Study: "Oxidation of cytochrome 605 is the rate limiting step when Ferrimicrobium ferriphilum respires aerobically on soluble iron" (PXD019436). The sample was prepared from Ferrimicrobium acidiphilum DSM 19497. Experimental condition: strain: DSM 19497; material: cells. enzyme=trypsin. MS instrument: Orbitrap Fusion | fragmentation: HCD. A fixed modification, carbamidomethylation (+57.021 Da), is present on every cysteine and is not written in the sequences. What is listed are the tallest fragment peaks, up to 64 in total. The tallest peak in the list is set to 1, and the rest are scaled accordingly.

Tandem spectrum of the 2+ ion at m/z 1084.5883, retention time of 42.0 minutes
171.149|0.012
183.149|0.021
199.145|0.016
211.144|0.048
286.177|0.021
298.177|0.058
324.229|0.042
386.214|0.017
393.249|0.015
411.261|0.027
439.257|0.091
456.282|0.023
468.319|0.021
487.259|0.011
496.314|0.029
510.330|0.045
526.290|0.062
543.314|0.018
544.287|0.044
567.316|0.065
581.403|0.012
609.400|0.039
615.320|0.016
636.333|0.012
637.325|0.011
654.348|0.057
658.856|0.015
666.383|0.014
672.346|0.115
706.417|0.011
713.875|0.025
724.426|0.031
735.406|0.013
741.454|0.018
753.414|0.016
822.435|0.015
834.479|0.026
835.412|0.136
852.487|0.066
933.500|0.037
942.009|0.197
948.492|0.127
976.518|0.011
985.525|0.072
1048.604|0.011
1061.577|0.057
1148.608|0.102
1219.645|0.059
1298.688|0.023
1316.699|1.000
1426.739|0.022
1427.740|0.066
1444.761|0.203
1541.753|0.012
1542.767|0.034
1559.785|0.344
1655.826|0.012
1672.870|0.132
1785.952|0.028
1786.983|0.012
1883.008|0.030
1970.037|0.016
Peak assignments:
386.21	y4
487.26	y5
544.29	y6
615.32	y7
672.35	y8
835.41	y9
948.49	y10
1061.58	y11
1148.61	y12
1219.65	y13
1316.70	y14
658.86	y14^2
1444.76	y15
1559.79	y16
1672.87	y17
1785.95	y18
1883.01	y19
942.01	y19^2
1970.04	y20
985.53	y20^2
199.15	b2
286.18	b3
496.31	b5
609.40	b6
724.43	b7
852.49	b8
1298.69	y14-H2O
1426.74	y15-H2O
1427.74	y15-NH3
713.88	y15-H2O^2
1542.77	y16-NH3
933.50	y19-NH3^2
976.52	y20-H2O^2
706.42	b7-H2O
834.48	b8-H2O
171.15	a2
468.32	a5
581.40	a6
183.15	internal PL-CO
211.14	internal PL
298.18	internal SPL
324.23	internal PLL
411.26	internal SPLL
439.26	internal PLLD
567.32	internal PLLDQ
Best match: VVSPLLDQPASLLYGAGTGGPR (99%)
PTMs: none
Calculated mass: 2167.1637 Da
Matched intensity: 91%
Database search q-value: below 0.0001
Protein match: Glucose-6-phosphate 1-dehydrogenase (zwf1, A0A0D8FXE6)
Taxon: Ferrimicrobium acidiphilum
Residues whose order the peaks leave open: G19-R22